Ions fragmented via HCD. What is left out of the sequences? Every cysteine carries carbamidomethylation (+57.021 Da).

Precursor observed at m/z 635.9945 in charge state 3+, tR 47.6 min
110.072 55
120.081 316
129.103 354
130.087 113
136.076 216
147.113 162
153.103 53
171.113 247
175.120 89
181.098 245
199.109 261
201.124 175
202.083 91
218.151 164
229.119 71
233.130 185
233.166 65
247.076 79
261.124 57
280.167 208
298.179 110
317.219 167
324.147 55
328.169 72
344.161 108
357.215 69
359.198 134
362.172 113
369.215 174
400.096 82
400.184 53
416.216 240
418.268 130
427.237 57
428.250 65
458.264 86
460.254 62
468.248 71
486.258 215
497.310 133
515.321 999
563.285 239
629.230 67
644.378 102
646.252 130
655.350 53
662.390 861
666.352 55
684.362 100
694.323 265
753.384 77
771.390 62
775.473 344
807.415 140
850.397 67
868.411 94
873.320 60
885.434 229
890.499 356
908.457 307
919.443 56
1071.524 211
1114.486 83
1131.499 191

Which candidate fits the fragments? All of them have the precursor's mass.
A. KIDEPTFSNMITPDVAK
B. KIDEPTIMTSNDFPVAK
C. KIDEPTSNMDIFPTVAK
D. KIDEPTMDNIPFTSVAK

(C)
Matched b and y ions stand at 7 for A, 6 for B, 14 for C and 6 for D.

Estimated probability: 99%
Labelled peaks: 515.321 [y5], 662.390 [y6], 890.499 [y8], 129.103 [y1-H2O], 775.473 [y7], 120.081 [imm(F)], 199.109 [internal-PT], 171.113 [internal-VA], 181.098 [internal-PT-H2O], 885.434 [b8], 486.258 [b4], 280.167 [internal-PTV-H2O], 1131.499 [b10], 201.124 [y2-NH3], 369.215 [internal-PTVA], 317.219 [y3], 218.151 [y2], 147.113 [y1], 497.310 [y5-H2O], 418.268 [y4], 646.252 [internal-PTSNMD], 130.087 [y1-NH3], 298.179 [internal-PTV], 644.378 [y6-H2O], 684.362 [b6], 868.411 [b8-NH3], 202.083 [internal-SN], 458.264 [a4], 1114.486 [b10-NH3], 247.076 [internal-MD], 753.384 [b7-H2O], 229.119 [internal-ID], 468.248 [b4-H2O], 357.215 [b3], 771.390 [b7], 666.352 [b6-H2O], 400.184 [internal-PTSN]